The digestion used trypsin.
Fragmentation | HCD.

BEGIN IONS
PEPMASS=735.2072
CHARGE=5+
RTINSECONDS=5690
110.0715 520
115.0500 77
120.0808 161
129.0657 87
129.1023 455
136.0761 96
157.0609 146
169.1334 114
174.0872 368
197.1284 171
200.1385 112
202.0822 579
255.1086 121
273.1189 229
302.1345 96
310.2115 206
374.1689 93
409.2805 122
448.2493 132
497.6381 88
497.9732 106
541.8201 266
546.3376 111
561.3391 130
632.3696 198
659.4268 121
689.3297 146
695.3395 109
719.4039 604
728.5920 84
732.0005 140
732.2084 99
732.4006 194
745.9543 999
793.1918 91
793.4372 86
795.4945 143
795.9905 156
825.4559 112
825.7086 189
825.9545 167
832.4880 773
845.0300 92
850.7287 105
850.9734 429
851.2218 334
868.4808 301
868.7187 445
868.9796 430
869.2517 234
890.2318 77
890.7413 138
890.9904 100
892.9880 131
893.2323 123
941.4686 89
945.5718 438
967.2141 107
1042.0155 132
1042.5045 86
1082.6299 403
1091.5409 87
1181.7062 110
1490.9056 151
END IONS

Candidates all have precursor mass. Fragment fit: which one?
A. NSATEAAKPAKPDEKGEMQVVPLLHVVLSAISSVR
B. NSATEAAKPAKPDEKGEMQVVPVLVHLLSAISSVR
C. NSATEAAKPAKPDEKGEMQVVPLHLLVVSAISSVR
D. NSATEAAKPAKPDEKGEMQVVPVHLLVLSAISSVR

B - NSATEAAKPAKPDEKGEMQVVPVLVHLLSAISSVR.

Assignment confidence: fairly confident, 90%
Identified fragments: y4 448.25, y5 561.34, y6 632.37, y7 719.40, y8 832.49, y9 945.57, y10 1082.63, y10++ 541.82, y11 1181.71, y14 1490.91, y14++ 745.95, y14+++ 497.64, y15++ 795.49, y16++ 845.03, y24+++ 868.48, y27+++ 967.21, b2 202.08, b3 273.12, b4 374.17, b10 941.47, b20++ 1042.02, b21++ 1091.54, b3-H2O 255.11, a2 174.09, int. VP-CO 169.13, int. VP 197.13, int. AK 200.14, int. ATE 302.13, int. PVL 310.21, int. VPVL 409.28, int. PVLVH 546.34, int. PVLVHL 659.43, imm H 110.07, y14+++ 13C 497.97, y15++ 13C 795.99